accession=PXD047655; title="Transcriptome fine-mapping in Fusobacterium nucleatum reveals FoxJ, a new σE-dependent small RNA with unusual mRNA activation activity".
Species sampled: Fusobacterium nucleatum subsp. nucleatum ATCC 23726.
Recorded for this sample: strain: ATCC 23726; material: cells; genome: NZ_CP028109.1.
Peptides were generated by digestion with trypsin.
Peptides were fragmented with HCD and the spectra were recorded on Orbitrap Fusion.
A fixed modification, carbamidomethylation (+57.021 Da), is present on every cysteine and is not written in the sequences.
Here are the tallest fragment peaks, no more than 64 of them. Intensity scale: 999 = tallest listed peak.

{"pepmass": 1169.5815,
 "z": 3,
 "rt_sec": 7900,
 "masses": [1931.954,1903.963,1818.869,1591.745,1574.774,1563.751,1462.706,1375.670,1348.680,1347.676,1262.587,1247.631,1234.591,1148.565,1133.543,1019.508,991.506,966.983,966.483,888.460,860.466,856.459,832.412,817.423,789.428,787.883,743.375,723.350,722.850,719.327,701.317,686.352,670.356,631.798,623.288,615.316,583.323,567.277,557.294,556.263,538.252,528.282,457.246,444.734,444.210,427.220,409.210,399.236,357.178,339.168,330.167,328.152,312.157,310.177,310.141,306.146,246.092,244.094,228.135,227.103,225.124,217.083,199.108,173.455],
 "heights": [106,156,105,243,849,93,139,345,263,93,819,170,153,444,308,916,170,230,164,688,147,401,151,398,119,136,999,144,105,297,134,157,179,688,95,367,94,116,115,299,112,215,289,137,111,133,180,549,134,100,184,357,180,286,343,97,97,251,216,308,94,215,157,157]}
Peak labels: 199.11 = int EP-CO, 217.08 = int SE, 227.10 = int EP, 228.14 = int LN, 244.09 = int NE, 246.09 = int MN, 306.15 = int SFA, 310.14 = int PET-H2O, 310.18 = y2, 312.16 = int ELS-H2O, 328.15 = int PET, 330.17 = int ELS, 339.17 = int NEL-H2O, 357.18 = int NEL, 399.24 = b3, 409.21 = b7++, 427.22 = int LEPS, 444.21 = int NELS, 444.73 = b8++, 457.25 = y3, 528.28 = y4, 556.26 = int PETVE, 567.28 = b10++, 583.32 = b5, 615.32 = y5, 623.29 = b11-NH3++, 631.80 = b11++, 670.36 = b6, 686.35 = y6, 719.33 = int PETVEY, 722.85 = b13-H2O++, 723.35 = b13-H2O++ iso1, 743.38 = y7, 789.43 = a7, 817.42 = b7, 856.46 = y8, 860.47 = a8, 888.46 = b8, 966.48 = b17++, 966.98 = b17++ iso1, 991.51 = a9, 1019.51 = b9, 1133.54 = b10, 1148.57 = y10, 1234.59 = a11, 1247.63 = y11, 1262.59 = b11, 1347.68 = a12, 1348.68 = y12, 1375.67 = b12, 1462.71 = b13, 1563.75 = a14, 1574.77 = y14, 1591.75 = b14, 1818.87 = b16, 1903.96 = a17, 1931.95 = b17
Assignment: RLEPSSFAMNELSELNLPETVEYIGASAFYK as its M+1 isotope
Posterior probability: 90%
Also possible: none found
Molecular formula: C158H241N37O51S
Matched intensity: 95%
Bonds covered: 23 of 30